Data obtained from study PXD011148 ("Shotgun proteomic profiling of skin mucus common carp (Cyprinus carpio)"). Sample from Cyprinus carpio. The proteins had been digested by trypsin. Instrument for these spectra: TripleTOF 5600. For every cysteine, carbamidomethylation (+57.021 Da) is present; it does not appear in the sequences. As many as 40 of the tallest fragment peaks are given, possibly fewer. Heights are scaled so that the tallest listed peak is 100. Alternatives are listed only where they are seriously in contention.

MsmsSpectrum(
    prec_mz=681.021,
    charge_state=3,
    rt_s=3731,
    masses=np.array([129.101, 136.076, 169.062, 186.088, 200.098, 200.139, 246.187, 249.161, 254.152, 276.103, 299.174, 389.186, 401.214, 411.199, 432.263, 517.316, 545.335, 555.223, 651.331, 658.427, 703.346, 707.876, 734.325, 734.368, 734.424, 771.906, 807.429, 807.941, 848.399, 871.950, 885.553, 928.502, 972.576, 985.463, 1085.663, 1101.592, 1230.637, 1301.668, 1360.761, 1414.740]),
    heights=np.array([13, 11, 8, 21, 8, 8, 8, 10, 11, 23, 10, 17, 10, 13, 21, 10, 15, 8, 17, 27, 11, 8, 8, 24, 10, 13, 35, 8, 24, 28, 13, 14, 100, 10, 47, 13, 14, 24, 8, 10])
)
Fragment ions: 1101.592 [y10], 1230.637 [y11], 1301.668 [y12], 651.331 [y12++], 1414.740 [y13], 707.876 [y13++], 771.906 [y14++], 807.429 [y15++], 871.950 [y16++], 928.502 [y17++], 186.088 [b2], 299.174 [b3], 129.101 [y1-H2O], 169.062 [b2-NH3]
What it could be:
  ANLEAQIAEAEERGELAVK, probability 90%
PTMs: none | Share of listed intensity explained: 33% | Bonds covered: 8 of 18 | Measured neutral mass: 2040.041 Da